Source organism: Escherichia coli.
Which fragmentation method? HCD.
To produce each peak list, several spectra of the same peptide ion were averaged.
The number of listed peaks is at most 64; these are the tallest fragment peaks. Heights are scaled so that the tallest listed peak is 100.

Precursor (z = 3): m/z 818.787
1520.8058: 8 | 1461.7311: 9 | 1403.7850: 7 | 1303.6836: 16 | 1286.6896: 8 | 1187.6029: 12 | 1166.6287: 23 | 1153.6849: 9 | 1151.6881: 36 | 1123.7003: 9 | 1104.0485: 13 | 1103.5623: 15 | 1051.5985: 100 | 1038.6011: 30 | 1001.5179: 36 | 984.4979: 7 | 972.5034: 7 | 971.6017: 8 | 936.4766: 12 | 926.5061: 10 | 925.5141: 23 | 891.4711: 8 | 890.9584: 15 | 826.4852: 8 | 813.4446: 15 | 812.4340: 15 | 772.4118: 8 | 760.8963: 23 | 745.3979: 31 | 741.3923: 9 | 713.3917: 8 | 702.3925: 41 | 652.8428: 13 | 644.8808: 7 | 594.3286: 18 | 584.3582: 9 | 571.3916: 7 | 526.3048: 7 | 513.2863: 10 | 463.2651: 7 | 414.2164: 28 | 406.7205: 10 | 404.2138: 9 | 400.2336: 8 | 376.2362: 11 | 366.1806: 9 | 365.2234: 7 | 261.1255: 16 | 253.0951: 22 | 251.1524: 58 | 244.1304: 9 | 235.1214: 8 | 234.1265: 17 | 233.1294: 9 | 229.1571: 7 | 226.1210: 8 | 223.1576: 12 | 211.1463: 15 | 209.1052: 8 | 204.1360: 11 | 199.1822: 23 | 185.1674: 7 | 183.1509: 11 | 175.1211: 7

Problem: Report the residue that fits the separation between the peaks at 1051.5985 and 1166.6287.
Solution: That is a gap of 115.0302, so it matches aspartate (D) (residue mass 115.0269).

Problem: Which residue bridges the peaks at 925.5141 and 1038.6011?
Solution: The step is 113.0870; leucine or isoleucine (L/I) has residue mass 113.0841 and matches it.

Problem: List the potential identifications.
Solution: RLDLENAILIHDPQLELAPQR
Match confidence: 99%

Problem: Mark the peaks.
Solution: 175.1211 [y1], 400.2336 [y3], 584.3582 [y5], 713.3917 [y6], 826.4852 [y7], 1051.5985 [y9], 526.3048 [y9^2+], 1166.6287 [y10], 1303.6836 [y11], 741.3923 [b6], 812.4340 [b7], 406.7205 [b7^2+], 925.5141 [b8], 463.2651 [b8^2+], 1038.6011 [b9], 1151.6881 [b10], 644.8808 [b11^2+], 1403.7850 [b12], 702.3925 [b12^2+], 1123.7003 [a10], 223.1576 [internal-IH-CO], 226.1210 [internal-PQ], 251.1524 [internal-IH], 253.0951 [internal-HD], 366.1806 [internal-IHD], 813.4446 [b7 isotope], 926.5061 [b8 isotope]

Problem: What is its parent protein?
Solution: CDP-diacylglycerol--serine O-phosphatidyltransferase PssA (pssA, P23830), residues 381 to 401.

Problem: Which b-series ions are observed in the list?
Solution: b6, b7, b8, b9, b10, b11 and b12.